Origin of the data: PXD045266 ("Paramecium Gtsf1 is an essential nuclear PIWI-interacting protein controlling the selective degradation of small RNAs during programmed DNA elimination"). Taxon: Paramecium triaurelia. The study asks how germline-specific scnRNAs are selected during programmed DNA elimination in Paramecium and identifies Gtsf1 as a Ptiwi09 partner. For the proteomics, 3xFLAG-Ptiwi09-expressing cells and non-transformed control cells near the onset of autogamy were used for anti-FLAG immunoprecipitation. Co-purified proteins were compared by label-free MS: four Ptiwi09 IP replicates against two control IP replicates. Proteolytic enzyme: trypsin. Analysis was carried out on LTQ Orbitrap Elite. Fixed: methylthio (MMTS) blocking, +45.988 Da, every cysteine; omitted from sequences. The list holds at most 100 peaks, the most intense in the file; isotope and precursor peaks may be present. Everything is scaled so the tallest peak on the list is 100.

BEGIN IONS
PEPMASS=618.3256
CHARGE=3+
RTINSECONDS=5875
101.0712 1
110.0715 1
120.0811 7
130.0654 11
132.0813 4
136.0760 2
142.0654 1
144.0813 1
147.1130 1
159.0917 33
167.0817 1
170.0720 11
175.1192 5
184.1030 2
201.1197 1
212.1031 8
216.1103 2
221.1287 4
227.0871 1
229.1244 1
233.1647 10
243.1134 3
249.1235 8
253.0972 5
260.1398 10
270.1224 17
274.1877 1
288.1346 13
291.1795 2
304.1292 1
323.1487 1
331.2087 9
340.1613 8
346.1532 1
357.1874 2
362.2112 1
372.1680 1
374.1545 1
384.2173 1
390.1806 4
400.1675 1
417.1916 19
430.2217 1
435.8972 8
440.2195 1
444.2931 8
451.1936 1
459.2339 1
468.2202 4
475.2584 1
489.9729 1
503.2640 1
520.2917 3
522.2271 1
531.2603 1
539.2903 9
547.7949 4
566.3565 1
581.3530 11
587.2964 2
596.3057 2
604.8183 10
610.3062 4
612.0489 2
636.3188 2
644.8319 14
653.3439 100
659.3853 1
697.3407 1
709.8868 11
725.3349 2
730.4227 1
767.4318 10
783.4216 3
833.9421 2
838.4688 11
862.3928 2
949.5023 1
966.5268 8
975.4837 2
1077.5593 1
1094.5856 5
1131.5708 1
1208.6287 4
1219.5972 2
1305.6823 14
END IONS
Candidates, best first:
* WTFIPNQQAWHLGVR [99%]
Mods: none; Matched intensity: 76%; Bonds covered: 14 of 14; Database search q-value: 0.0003; Neutral mass: 1851.955 Da
Assignments:
- 101.0712: imm. Q
- 110.0715: imm. H
- 120.0811: imm. F
- 159.0917: imm. W
- 175.1192: y1
- 212.1031: int(PN)
- 221.1287: int(TF-CO)
- 249.1235: int(TF)
- 260.1398: a2
- 270.1224: b2-H2O
- 274.1877: y2
- 288.1346: b2
- 291.1795: y5++
- 331.2087: y3
- 340.1613: int(PNQ)
- 384.2173: y6++
- 417.1916: b3-H2O
- 444.2931: y4
- 468.2202: int(PNQQ)
- 475.2584: y8-NH3++
- 547.7949: y9++
- 581.3530: y5
- 596.3057: y10-NH3++
- 604.8183: y10++
- 644.8319: y11-NH3++
- 653.3439: y11++
- 709.8868: y12++
- 725.3349: int(PNQQAW)
- 767.4318: y6
- 783.4216: y13++
- 833.9421: y14++
- 838.4688: y7
- 949.5023: y8-NH3
- 966.5268: y8
- 1077.5593: y9-NH3
- 1094.5856: y9
- 1208.6287: y10
- 1305.6823: y11